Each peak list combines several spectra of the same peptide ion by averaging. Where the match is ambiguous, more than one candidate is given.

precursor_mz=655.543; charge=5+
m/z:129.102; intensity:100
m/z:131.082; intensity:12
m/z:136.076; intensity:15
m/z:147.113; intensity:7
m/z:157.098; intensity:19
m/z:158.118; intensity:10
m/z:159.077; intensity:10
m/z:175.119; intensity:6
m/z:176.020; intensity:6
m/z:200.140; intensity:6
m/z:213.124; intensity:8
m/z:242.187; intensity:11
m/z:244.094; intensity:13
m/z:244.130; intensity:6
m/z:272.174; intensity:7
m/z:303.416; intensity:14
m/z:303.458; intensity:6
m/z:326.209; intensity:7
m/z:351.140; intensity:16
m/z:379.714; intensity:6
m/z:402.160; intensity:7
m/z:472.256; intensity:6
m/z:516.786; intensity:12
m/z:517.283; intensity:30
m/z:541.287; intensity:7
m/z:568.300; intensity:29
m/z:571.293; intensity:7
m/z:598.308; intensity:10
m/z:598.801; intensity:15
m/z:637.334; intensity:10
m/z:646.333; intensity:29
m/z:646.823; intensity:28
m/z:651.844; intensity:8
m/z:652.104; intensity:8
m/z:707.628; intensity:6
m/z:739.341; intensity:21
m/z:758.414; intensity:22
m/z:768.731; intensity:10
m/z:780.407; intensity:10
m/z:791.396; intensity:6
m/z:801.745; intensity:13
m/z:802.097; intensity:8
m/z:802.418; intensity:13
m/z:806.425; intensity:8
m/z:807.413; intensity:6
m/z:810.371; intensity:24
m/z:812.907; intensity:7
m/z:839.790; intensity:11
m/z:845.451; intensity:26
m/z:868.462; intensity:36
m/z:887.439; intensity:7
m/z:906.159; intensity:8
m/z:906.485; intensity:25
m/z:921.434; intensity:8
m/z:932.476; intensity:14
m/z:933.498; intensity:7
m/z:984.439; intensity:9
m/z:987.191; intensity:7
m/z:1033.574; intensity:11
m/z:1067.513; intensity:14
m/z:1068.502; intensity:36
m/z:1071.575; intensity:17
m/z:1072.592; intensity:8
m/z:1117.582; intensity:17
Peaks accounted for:
y(1) 175.119
y(15)(2+) 806.425
y(21)(3+) 768.731
y(22)(3+) 801.745
y(24)(3+) 868.462
y(25)(3+) 906.159
y(27)(3+) 987.191
b(2) 157.098
b(3) 244.130
a(2) 129.102
int. SADQ 402.160
imm Y 136.076
Proposed peptide: GVSADQISIVSYGKEKPAVLGHDEAAYAKNR (0.90)
Mods: none
Formula: C143H229N41O47
Calculated monoisotopic mass: 3272.6790 Da
Matched intensity: 26%
Residues the ladder does not order: G1-V2, D5-Q6, S8-I9, S11-K16, P17-N30

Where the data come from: The sample was taken from Escherichia coli. Method used for fragmentation: HCD.